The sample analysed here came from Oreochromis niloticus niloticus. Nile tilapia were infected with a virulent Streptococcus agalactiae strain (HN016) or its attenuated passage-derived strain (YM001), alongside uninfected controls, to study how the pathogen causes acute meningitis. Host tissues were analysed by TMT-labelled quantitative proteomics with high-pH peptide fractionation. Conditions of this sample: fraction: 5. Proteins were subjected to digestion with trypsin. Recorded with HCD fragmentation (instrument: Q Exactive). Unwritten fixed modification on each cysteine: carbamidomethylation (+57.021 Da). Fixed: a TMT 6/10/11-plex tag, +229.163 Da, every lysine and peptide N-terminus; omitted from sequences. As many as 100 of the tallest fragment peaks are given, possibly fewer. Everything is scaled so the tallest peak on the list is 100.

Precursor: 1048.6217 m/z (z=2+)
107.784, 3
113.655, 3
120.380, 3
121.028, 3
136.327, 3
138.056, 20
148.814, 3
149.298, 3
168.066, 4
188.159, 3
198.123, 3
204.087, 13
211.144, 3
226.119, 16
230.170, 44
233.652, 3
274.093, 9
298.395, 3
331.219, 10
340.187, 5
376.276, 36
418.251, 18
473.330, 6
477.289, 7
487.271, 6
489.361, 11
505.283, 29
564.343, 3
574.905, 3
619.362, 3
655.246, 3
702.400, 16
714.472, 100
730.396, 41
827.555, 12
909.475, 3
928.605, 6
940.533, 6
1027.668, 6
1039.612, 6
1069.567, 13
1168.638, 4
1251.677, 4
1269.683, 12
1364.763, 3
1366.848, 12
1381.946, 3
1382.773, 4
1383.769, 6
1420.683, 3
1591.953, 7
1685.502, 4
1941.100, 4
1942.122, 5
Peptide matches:
1. TSSPQPIEVTLPQIK (confident, 99%)
Molecular formula: C89[13C]8H164N20[15N]2O28; Monoisotopic mass: 2095.2295 Da; Intensity explained: 79%; Backbone bonds with an ion: 11 of 14; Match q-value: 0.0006; Precursor neutral mass: 2095.229 Da; Stretches of unproven order: P4-Q5, P6-I7, P12-Q13
Annotation: 376.276 y1, 489.361 y2, 714.472 y4, 827.555 y5, 928.605 y6, 1027.668 y7, 1366.848 y10, 1591.953 y12, 331.219 b1, 418.251 b2, 505.283 b3, 730.396 b5, 940.533 b7, 1069.567 b8, 1168.638 b9, 1269.683 b10, 1382.773 b11, 487.271 b3-H2O, 1251.677 b10-H2O, 1364.763 b11-H2O, 477.289 a3, 702.400 a5, 1039.612 precursor-H2O++, 198.123 int. PQ-CO, 211.144 int. PI, 226.119 int. PQ, 340.187 int. PIE, 230.170 cleaved tag, 1383.769 b11 iso1